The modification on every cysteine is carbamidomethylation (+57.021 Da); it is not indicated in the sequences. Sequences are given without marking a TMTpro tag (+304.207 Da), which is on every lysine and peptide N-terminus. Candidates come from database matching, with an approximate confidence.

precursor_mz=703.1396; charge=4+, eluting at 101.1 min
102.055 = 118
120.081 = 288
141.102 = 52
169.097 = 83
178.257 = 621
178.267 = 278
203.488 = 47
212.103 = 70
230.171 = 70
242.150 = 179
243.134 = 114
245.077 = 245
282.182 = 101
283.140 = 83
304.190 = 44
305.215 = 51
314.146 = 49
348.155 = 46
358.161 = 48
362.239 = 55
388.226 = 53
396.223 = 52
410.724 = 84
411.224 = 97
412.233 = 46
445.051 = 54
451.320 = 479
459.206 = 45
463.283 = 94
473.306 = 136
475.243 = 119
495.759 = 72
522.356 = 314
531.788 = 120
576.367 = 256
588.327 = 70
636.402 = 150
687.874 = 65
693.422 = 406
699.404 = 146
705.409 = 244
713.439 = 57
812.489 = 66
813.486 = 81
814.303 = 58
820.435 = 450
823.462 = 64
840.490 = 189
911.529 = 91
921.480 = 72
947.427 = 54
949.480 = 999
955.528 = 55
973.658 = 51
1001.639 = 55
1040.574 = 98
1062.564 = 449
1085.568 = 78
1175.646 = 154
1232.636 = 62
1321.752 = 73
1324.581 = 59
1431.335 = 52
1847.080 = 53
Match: GTLEDQ(+0.98)IIQANPALEAFGNAK (prob. 0.99)
PTMs: deamidation on Q6; Calculated mass: 2808.5155 Da; Precursor mass error: +4.9 ppm
Ions assigned: 451.320 is y1 | 522.356 is y2 | 636.402 is y3 | 693.422 is y4 | 840.490 is y5 | 911.529 is y6 | 1040.574 is y7 | 1321.752 is y10 | 362.239 is b1 | 463.283 is b2 | 576.367 is b3 | 705.409 is b4 | 820.435 is b5 | 949.480 is b6 | 1062.564 is b7 | 1175.646 is b8 | 823.462 is y5-NH3 | 412.233 is y5-NH3(2+) | 921.480 is a6 | 141.102 is internal PA-CO | 169.097 is internal PA | 212.103 is internal NP | 242.150 is internal IQ | 243.134 is internal LE | 245.077 is internal ED | 282.182 is internal PAL | 283.140 is internal ANP | 314.146 is internal QAN | 348.155 is internal EAF | 358.161 is internal LED | 396.223 is internal NPAL | 411.224 is internal PALE | 459.206 is internal TLED | 102.055 is imm E | 120.081 is imm F | 305.215 is cleaved tag

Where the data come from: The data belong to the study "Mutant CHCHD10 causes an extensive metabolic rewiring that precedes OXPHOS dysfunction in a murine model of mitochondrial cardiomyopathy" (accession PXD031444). The biological source of the sample is Mus musculus. Proteolytic enzyme: trypsin. How were the spectra acquired? On Orbitrap Fusion Lumos, using HCD.